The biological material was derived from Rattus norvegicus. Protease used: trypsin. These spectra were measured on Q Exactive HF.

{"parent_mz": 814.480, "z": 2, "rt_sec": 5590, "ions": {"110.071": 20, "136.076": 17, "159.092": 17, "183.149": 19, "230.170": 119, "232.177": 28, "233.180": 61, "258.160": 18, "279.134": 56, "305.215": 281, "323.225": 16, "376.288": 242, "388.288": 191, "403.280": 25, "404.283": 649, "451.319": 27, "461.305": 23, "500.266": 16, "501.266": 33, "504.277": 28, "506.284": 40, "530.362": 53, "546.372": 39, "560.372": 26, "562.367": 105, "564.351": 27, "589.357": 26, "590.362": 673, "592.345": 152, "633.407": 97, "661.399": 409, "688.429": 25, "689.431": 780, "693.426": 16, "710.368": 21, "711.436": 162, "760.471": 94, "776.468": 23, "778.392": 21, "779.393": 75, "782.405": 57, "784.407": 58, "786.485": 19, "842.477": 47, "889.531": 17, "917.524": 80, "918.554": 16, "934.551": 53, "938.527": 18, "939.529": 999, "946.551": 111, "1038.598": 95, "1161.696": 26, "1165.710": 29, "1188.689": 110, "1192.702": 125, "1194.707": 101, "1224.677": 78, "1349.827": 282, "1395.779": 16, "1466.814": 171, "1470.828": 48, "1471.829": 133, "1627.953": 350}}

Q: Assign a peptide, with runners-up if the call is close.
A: [TMTpro]-VWVPMK[TMTpro]PY
Chance of being right: 0.99

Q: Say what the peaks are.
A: 136.076 (imm(Y)), 159.092 (imm(W)), 279.134 (y2), 305.215 (intact tag), 376.288 (a1), 404.283 (b1), 530.362 (int K[TMTpro]P), 562.367 (a2), 564.351 (int MK[TMTpro]), 590.362 (b2), 661.399 (int PMK[TMTpro]), 689.431 (b3), 693.426 (y3-H2O), 711.436 (y3), 760.471 (int VPMK[TMTpro]), 786.485 (b4), 842.477 (y4), 889.531 (a5), 917.524 (b5), 939.529 (y5), 1038.598 (y6), 1224.677 (y7), 1349.827 (b6), 1627.953 (parent)